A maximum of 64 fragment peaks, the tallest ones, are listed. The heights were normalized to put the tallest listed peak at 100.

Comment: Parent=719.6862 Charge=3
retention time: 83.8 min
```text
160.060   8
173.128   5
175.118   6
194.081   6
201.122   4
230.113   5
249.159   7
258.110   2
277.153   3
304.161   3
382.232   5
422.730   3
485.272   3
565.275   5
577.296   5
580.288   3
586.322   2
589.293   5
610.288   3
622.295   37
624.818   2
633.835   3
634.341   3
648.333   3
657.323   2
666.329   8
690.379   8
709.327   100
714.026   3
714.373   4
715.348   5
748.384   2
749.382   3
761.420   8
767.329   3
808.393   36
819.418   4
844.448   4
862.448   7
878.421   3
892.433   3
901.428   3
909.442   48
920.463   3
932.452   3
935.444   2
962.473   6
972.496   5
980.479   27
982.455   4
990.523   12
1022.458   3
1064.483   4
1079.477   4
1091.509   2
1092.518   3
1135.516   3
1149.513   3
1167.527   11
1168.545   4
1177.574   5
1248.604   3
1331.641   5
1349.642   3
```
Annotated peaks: -
Putative peptide: no reliable match

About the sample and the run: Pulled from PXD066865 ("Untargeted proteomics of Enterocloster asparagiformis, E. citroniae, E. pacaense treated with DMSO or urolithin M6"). The digest was prepared with trypsin. The measurements were made on Orbitrap Fusion.